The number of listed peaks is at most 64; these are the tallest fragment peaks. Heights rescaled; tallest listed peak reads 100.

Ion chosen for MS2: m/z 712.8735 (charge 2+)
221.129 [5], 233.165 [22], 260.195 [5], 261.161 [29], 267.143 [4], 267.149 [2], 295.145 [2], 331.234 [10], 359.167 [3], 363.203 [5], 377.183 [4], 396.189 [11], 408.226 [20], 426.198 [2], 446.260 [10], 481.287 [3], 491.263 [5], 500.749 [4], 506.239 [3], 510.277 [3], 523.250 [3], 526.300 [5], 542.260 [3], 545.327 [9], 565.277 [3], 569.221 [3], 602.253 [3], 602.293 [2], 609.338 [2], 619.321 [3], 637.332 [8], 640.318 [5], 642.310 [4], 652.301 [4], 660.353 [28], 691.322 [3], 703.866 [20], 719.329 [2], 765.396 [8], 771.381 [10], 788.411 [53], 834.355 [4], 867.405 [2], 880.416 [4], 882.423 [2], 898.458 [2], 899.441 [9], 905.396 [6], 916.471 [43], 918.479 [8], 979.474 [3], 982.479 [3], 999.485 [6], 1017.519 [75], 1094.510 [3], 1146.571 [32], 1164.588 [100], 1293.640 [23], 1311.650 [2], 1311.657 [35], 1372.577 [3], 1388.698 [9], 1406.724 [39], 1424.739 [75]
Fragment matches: 260.195 [y2 +LK], 331.234 [y3 +A], 446.260 [y4 +D], 545.327 [y5 +V], 660.353 [y6 +D], 788.411 [y7 +Q], 916.471 [y8 +Q], 1017.519 [y9 +T], 1164.588 [y10 +F], 1311.657 [y11 +F], 261.161 [b2 +IF], 408.226 [b3 +F], 637.332 [b5 +TQ], 765.396 [b6 +Q], 880.416 [b7 +D], 979.474 [b8 +V], 1094.510 [b9 +D], 771.381 [y7-17], 898.458 [y8-18], 899.441 [y8-17], 500.749 [y9-17^2], 1146.571 [y10-18], 1293.640 [y11-18], 491.263 [b4-18], 619.321 [b5-18], 233.165 [a2], 609.338 [a5], 703.866 [prec-18^2], 1424.739 [prec], 267.149 [int FF-28], 295.145 [int FF], 377.183 [int FTQ], 396.189 [int FFT]
Match: IFFTQQDVDALK (confidence 0.99)
Modified residues: none
Chemical formula: C66H101N15O20
Calculated monoisotopic mass: 1423.7347 Da
Bonds covered: 10 of 11
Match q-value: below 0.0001
Species: Akkermansia muciniphila
Measured neutral mass: 1423.732 Da

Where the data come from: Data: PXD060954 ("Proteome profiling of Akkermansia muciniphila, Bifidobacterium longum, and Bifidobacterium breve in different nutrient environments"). Sample organism: Akkermansia muciniphila ATCC BAA-835. Conditions of this sample: strain: ATCC BAA-835; treatment: monoculture; medium: BHI base medium; material: cell pellet; time: 24 h. Digestion enzyme: trypsin. Mass spectrometer used: timsTOF Pro.